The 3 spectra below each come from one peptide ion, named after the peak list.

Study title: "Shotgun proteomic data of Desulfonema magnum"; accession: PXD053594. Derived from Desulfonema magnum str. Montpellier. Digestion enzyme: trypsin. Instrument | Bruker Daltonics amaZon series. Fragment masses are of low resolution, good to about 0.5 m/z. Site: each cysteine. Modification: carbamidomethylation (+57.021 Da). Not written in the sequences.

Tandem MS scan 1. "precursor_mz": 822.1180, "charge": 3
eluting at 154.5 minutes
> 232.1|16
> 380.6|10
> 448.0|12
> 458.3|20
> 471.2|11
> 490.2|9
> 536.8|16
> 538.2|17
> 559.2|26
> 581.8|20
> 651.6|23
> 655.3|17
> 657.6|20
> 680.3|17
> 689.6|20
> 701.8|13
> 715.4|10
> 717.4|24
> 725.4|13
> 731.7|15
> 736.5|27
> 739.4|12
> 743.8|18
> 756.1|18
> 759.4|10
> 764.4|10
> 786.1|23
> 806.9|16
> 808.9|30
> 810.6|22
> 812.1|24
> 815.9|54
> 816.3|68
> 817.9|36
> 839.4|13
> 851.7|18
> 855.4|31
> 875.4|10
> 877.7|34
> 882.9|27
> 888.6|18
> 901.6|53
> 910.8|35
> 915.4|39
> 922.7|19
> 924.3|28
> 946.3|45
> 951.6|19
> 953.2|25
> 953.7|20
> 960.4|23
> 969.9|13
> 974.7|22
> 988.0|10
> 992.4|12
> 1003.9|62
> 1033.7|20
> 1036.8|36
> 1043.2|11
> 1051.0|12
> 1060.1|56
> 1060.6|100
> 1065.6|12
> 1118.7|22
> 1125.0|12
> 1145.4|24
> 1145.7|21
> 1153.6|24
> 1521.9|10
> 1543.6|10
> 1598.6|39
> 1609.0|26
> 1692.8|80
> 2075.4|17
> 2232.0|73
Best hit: DPEIGLVHNIGGVGLYGNVTILGR picked at isotope +1, 0.85
Elemental formula: C110H179N31O33; Protein match: propanoyl-CoA C-acyltransferase (dnm_055560, A0A975BR19); Precursor neutral mass: 2463.332 Da (M+1 peak); Stretches of unproven order: D1-V13, G14-L15, G17-V19, G23-R24
Peaks accounted for:
- 232.1: y2
- 458.3: y4
- 559.2: y5
- 992.4: y9
- 581.8: y11++
- 736.5: b15++
- 817.9: b16++
- 953.2: b19++
- 1003.9: b20++
- 1060.1: b21++
- 2232.0: b22
- 910.8: y18-H2O++
- 808.9: b16-H2O++
- 1051.0: b21-H2O++
- 651.6: b13++ or y19+++
- 815.9: parent-H2O+++

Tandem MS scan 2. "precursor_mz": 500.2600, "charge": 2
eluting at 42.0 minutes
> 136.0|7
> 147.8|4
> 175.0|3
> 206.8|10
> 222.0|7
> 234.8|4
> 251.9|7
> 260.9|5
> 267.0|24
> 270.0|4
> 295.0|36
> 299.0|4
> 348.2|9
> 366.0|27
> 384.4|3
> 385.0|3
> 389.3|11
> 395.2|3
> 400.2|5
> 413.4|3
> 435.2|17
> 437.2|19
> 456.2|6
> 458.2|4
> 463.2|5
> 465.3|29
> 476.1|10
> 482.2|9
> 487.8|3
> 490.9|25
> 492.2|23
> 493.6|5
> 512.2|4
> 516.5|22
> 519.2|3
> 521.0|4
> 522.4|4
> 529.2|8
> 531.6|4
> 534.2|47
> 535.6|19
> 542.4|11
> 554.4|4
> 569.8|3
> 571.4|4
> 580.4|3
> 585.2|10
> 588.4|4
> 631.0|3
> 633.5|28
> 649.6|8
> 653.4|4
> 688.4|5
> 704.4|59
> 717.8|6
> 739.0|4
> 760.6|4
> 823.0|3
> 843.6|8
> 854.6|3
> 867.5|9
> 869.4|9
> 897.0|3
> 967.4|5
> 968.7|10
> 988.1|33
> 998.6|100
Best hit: MYAVVSSGGK picked at isotope +1, 0.99
Elemental formula: C43H71N11O14S; Protein match: Large ribosomal subunit protein bL21 (rplU, A0A975BUM1); Precursor neutral mass: 998.505 Da (M+1 peak); Stretches of unproven order: S6-K10
Peaks accounted for:
- 435.2: y5
- 534.2: y6
- 633.5: y7
- 704.4: y8
- 867.5: y9
- 295.0: b2
- 366.0: b3
- 465.3: b4
- 267.0: a2
- 437.2: a4
- 348.2: y4 or b3-H2O
- 490.9: parent-H2O++
- 136.0: Y immonium

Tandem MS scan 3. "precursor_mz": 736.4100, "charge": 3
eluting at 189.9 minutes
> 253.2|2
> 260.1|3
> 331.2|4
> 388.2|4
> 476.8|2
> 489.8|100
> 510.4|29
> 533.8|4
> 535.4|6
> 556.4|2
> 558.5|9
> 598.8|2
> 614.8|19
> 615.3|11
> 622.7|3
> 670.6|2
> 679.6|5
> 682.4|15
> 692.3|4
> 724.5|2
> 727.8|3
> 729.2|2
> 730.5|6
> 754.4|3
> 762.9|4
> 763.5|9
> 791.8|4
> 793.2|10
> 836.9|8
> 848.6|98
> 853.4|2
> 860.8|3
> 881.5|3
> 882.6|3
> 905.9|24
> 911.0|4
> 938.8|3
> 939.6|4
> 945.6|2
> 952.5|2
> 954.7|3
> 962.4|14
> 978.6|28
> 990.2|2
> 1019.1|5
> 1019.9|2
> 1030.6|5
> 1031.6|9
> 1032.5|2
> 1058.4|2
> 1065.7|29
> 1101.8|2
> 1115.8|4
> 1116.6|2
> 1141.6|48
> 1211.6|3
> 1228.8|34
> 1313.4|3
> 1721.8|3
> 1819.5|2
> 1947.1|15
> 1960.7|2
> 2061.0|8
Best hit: VALLLPDTEIYPQAFFGAIK picked at isotope +1, 0.99
Elemental formula: C107H164N22O28; Protein match: Benzoate-CoA ligase (bclA, A0A975BKL5); Precursor neutral mass: 2206.208 Da (M+1 peak); Stretches of unproven order: V1-A2, P6-T8, Q13-A14
Peaks accounted for:
- 331.2: y3
- 388.2: y4
- 535.4: y5
- 682.4: y6
- 881.5: y8
- 978.6: y9
- 489.8: y9++
- 1141.6: y10
- 692.3: y12++
- 848.6: y15++
- 905.9: y16++
- 962.4: y17++
- 1019.1: y18++
- 510.4: b5
- 952.5: b9
- 1065.7: b10
- 1228.8: b11
- 614.8: b11++
- 762.9: b14++
- 836.9: b15++
- 938.8: b17++
- 1947.1: b18
- 1030.6: b19++